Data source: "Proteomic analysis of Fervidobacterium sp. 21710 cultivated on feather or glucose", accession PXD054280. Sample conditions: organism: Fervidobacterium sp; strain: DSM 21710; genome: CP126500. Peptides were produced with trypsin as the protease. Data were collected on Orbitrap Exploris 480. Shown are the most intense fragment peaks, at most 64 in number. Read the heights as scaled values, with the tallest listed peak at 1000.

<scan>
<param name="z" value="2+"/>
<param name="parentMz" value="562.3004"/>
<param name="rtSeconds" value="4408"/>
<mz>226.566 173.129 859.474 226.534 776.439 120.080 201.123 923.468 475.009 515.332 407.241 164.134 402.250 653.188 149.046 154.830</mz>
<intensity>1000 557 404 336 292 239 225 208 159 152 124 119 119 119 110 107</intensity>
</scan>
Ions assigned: 120.080 -> imm. F; 173.129 -> a2; 201.123 -> b2; 402.250 -> y3; 515.332 -> y4; 776.439 -> y6; 859.474 -> y7-64; 923.468 -> y7
Hits:
1. SLM(ox)NFLNLR	99%
PTMs: oxidation on M3
Elemental formula: C49H82N14O14S
Calculated monoisotopic mass: 1122.5856 Da
Error: +0.6 ppm
Intensity explained: 51%
Cleavages seen: 4 of 8
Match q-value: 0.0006
Precursor neutral mass: 1122.586 Da
Order taken from the database: S1-L2, N4-F5, N7-R9